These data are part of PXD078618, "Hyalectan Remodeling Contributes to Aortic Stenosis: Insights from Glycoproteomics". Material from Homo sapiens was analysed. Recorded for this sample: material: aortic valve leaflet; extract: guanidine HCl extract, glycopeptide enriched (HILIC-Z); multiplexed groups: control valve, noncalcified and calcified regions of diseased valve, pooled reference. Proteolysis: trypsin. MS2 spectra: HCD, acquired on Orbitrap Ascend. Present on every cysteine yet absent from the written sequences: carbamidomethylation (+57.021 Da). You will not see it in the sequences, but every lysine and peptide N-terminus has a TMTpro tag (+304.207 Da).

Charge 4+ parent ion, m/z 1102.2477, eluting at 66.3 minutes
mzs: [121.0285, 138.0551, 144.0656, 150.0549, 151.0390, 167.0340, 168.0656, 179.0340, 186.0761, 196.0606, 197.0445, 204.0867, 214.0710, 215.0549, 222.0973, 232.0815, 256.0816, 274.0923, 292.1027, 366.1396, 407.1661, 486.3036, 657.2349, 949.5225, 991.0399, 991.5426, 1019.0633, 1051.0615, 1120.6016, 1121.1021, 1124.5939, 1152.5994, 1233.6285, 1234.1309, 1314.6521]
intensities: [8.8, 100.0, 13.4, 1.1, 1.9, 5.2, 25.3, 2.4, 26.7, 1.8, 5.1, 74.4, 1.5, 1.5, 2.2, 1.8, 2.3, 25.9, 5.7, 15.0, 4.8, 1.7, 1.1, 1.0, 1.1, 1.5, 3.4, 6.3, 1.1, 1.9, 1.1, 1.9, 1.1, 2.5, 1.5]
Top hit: no peptide assigned